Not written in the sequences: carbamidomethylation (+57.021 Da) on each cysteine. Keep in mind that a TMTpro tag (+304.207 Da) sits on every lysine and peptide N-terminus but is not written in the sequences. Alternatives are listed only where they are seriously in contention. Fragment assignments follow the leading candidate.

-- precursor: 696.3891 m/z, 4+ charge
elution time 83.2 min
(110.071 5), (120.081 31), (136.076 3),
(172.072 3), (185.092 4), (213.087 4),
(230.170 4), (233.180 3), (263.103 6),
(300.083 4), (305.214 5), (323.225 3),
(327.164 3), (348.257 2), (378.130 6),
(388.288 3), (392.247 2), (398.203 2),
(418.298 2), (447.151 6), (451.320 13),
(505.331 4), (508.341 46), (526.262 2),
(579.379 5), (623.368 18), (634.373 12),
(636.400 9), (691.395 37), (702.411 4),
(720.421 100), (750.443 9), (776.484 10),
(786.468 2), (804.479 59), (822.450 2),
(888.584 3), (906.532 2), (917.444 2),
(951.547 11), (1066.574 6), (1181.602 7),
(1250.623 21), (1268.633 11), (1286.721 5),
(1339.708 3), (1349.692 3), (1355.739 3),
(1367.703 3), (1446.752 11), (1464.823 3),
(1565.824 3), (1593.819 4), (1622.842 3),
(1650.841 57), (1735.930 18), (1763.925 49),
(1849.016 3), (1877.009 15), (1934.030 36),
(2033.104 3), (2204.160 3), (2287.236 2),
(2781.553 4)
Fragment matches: 120.08: imm F | 172.07: internal NG | 305.21: tag ion | 418.30: b(1) | 451.32: y(1) | 508.34: y(2) | 579.38: y(3) | 636.40: y(4) | 750.44: y(5) | 906.53: y(7) | 1286.72: b(9) | 1446.75: b(10) | 1565.82: a(11) | 1593.82: b(11) | 1622.84: a(12) | 1650.84: b(12) | 1735.93: a(13) | 1763.93: b(13) | 1849.02: a(14) | 1877.01: b(14) | 1934.03: b(15) | 2033.10: b(16) | 2204.16: b(18)
Match: LCLGVRPGECFGLLGVNGAGK [99%]
Formula: C110[13C]14H206N30[15N]4O33S2
Explained intensity: 46%
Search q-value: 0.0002
Protein match: ATP-binding cassette sub-family A member 2 (Abca2, Q9ESR9)
Position in protein: 2074-2094
Organism: Rattus norvegicus
Neutral mass: 2781.527 Da

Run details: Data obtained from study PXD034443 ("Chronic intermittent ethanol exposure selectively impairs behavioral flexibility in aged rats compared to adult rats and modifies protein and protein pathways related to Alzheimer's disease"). The origin of the sample is Rattus norvegicus. Sample conditions: material: hippocampus; time: aged (70 weeks old at start); tmt mix: ethanol gavage and water gavage rats; fraction: 21. The sample was digested using trypsin. Acquisition was done on Q Exactive HF.